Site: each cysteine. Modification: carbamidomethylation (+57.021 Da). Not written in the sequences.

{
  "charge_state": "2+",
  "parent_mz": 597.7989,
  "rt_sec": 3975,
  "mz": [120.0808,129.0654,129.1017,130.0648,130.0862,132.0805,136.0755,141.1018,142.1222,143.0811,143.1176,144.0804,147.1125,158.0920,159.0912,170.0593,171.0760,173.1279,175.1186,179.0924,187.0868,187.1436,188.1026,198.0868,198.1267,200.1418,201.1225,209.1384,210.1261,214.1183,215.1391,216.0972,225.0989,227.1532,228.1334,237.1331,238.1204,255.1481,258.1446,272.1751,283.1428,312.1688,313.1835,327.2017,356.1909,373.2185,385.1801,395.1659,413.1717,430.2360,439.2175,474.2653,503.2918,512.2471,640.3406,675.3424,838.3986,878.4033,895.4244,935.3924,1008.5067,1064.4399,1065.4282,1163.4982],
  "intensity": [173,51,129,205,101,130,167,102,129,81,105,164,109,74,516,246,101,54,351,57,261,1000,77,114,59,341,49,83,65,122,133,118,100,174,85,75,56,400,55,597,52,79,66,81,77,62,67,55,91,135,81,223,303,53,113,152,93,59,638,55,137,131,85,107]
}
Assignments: y1 +R 175.1186, y4 +NTL 503.2918, y6 +GD 675.3424, y7 +Y 838.3986, y8 +G 895.4244, y9 +I 1008.5067, y1-NH3 158.0920, y8-NH3 878.4033, a2 272.1751, imm. Y 136.0755, imm. W 159.0912
Hits:
1. WIGYGDNTLR | 0.99
Modified residues: none; Molecular formula: C54H79N15O16; Theoretical neutral mass: 1193.5829 Da; Bond coverage: 6 of 9; Stretches of unproven order: G5-D6, N7-L9

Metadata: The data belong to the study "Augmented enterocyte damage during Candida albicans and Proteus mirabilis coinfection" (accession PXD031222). The study covers Candida albicans and Proteus mirabilis HI4320. Digested with trypsin. The instrument used was Q Exactive HF.